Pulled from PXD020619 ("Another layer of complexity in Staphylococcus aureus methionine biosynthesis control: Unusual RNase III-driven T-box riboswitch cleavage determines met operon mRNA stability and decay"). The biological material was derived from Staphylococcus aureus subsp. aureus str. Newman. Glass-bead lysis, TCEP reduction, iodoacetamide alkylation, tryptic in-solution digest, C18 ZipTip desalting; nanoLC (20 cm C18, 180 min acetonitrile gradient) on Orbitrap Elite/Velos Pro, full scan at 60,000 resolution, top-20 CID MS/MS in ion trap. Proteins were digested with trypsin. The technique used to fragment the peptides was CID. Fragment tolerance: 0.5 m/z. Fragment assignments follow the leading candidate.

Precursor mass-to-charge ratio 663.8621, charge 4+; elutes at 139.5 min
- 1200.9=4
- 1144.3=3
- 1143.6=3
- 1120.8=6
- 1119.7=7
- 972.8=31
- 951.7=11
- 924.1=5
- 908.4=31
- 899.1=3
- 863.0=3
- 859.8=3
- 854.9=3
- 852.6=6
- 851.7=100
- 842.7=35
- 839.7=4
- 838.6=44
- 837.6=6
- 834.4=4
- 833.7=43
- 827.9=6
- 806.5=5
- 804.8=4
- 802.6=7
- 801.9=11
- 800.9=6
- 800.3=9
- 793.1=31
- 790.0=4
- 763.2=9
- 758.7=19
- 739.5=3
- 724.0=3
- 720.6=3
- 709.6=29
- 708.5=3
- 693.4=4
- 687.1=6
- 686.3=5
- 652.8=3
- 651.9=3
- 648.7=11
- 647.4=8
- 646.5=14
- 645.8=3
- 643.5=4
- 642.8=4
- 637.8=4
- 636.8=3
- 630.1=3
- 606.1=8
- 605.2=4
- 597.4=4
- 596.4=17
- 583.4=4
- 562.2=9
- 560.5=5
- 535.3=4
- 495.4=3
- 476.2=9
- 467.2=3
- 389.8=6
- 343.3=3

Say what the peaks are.
596.4 y5, 709.6 y6 +L, 838.6 y7 +E, 951.7 y8 +L, 859.8 y15++, 924.1 y16++ +E, 693.4 b6, 806.5 b7 +I, 1119.7 b10 +EAI, 801.9 b14++, 851.7 b15++ +V, 908.4 b16++ +L, 606.1 b16+++, 972.8 b17++ +E, 833.7 b22+++, 793.1 b14-H2O++, 842.7 b15-H2O++, 562.2 b15-H2O+++ or b5-H2O, 758.7 b13++ or y13-H2O++, 597.4 y5 M+1, 839.7 y7 M+1

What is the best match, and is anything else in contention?
ANHEQIIEAIK[Label:13C(6)15N(2)]EMSVLELNDLVK[Label:13C(6)15N(2)] (confidence 0.99)